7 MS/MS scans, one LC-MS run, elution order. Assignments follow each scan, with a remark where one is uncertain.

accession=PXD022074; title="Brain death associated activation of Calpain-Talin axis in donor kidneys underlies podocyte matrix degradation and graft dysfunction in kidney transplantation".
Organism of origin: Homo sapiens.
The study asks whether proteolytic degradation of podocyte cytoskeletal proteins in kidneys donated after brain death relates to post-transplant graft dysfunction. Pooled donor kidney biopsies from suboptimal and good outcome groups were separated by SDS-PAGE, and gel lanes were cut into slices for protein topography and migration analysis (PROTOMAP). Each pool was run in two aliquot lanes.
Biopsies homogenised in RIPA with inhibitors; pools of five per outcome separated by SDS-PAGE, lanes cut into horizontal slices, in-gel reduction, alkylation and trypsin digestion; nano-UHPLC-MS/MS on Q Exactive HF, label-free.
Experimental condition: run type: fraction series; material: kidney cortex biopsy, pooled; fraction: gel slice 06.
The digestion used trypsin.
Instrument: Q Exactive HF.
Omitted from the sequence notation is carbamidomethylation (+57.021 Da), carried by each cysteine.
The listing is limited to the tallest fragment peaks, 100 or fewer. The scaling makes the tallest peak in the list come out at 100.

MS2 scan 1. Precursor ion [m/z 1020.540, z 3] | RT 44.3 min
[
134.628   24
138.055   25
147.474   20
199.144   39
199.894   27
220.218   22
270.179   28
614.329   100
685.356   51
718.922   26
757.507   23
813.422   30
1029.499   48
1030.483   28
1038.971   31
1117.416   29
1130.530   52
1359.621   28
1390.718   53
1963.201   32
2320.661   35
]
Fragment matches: 614.329 (y6), 685.356 (y7 +A), 813.422 (y8 +Q), 1029.499 (y10 +SE), 1130.530 (y11 +T), 199.144 (b2 +VV), 270.179 (b3 +A), 1390.718 (b14)
Plausible peptides:
1. VVAVNNIGRGPPSEPVLTQTSEQAPSSAPR as its M+1 isotope (0.85)
Theoretical neutral mass: 3057.5843 Da
Share of listed intensity explained: 54%
Cleavages seen: 8 of 29
Species: Homo sapiens
Observed mass: 3058.598 Da (M+1 peak)

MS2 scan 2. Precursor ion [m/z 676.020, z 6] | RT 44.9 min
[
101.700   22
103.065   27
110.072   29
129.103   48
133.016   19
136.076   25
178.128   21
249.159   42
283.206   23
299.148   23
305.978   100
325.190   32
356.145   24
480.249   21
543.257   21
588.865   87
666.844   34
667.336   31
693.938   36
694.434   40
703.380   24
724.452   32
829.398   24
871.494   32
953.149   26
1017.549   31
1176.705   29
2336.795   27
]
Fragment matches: 724.452 (y6), 1176.705 (y10), 588.865 (y10 2+), 693.938 (y12 2+ +PL), 871.494 (y15 2+ +PEE), 829.398 (b7-NH3), 325.190 (int. LPN), 356.145 (int. PEE), 110.072 (immonium H), 694.434 (y12 2+ M+1)
Plausible peptides:
1. HTHENVKETAIQTEDSAISESPEEPLPNLKPKPNLR as its M+2 isotope (0.50)
2. HTHEN(deam)VKETAIQTEDSAISESPEEPLPNLKPKPNLR as its M+1 isotope (0.05)
Observed mass: 4050.076 Da (M+2 peak)

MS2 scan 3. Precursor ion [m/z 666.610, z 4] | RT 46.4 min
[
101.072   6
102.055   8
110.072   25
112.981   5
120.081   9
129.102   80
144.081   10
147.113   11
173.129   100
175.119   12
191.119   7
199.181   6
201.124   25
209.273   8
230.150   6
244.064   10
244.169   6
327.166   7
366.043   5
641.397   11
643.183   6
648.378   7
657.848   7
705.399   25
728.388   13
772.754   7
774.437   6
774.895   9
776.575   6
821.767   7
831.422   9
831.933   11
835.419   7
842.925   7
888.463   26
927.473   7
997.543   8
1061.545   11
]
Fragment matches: 147.113 (y1 +K), 705.399 (y6), 1061.545 (y9 +PCV), 774.895 (y13 2+), 831.422 (y14 2+ +I), 201.124 (b2 +SL), 888.463 (b8), 129.102 (y1-H2O), 641.397 (y6-CH4SO), 997.543 (y9-CH4SO), 728.388 (b13-H2O 2+), 173.129 (a2), 230.150 (int. TK), 102.055 (immonium E)
Plausible peptides:
1. SLEETSKLIIEETKPCVPVSM(ox)KK as its M+1 isotope (0.75)
2. SLEETSKLIIEETKPCVP(ox)VSMKK as its M+1 isotope (0.10)
Species: Homo sapiens
Observed mass: 2662.411 Da (M+1 peak)

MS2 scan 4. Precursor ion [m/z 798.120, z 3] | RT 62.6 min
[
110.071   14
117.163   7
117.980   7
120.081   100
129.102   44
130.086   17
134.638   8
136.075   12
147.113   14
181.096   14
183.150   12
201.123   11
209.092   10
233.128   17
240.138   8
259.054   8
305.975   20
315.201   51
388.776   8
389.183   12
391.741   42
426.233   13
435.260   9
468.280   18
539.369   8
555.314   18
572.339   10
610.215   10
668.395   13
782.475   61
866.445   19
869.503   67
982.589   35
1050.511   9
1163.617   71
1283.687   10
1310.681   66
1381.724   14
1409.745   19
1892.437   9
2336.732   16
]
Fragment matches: nothing assigned
Plausible peptides: unidentified
Observed mass: 2391.338 Da

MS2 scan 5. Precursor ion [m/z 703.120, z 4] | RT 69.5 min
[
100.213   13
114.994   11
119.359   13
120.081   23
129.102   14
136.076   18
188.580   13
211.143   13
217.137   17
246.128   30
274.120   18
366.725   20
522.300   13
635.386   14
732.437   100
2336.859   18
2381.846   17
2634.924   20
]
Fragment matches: 522.300 (y4), 635.386 (y5 +L), 732.437 (y6 +P), 366.725 (y6 2+), 274.120 (b2 +CL), 246.128 (a2), 211.143 (int. IP), 120.081 (immonium F), 136.076 (immonium Y)
Plausible peptides:
1. CLFYYKDEKEESILGSIPLLSFR as its M+2 isotope (0.60)
Observed mass: 2808.451 Da (M+2 peak)

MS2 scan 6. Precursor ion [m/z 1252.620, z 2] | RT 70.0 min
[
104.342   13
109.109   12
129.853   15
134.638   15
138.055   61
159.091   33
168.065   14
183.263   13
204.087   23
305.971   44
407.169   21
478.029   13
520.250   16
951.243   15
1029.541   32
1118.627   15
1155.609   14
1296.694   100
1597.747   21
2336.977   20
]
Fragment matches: 1029.541 (y10), 1296.694 (y13 +PAV), 407.169 (b3 +GYW), 520.250 (b4 +L), 159.091 (immonium W)
Plausible peptides:
1. GYWLSLWADDPAVGGQQTQAALR as its M+1 isotope (0.60)
Observed mass: 2503.225 Da (M+1 peak)

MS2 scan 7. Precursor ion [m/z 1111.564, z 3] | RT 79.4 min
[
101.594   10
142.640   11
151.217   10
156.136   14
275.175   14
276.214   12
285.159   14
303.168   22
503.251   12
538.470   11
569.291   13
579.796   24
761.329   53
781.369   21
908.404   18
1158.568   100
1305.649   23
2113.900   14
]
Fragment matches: 1158.568 (y10), 579.796 (y10 2+), 1305.649 (y11 +F), 303.168 (b2 +(ac)-LF), 503.251 (b4 +AE), 761.329 (b6 +EE), 908.404 (b7 +F), 285.159 (b2-H2O), 275.175 (a2), 569.291 (int. PTQEL)
Plausible peptides:
1. (ac)-LFAEEEFLPLDPTQELIFPPELMIMAEK (0.40)
Observed mass: 3331.670 Da